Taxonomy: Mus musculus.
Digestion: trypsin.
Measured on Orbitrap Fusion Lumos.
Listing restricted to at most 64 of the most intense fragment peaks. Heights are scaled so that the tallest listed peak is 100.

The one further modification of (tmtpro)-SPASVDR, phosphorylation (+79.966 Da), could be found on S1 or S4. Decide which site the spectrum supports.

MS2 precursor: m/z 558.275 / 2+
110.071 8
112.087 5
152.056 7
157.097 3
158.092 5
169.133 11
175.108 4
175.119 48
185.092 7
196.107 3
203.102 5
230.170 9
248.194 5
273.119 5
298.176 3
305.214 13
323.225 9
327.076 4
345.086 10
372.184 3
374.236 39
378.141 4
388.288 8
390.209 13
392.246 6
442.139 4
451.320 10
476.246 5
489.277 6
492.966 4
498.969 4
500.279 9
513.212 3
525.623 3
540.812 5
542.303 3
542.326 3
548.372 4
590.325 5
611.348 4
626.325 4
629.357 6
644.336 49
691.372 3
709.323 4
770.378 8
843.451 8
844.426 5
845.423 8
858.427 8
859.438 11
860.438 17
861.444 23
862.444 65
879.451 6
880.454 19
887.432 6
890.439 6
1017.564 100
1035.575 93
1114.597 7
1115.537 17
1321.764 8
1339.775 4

site: S1 | peptide: (tmtpro)-S(ph)PASVDR. It is S1, and not S4, that fits y4 at 476.246 and y6 at 644.336.

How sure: firm, 99%
Peak annotations:
m/z 644.336: y6
m/z 175.119: y1
m/z 1115.537: precursor
m/z 305.214: tag ion
m/z 843.451: b6-H3PO4
m/z 629.357: b4-H3PO4
m/z 476.246: y4
m/z 273.119: y2-NH3
m/z 112.087: imm R-NH3
m/z 158.092: y1-NH3
m/z 709.323: b4-H2O
m/z 626.325: y6-H2O
m/z 542.326: b3-H3PO4
m/z 372.184: y3-NH3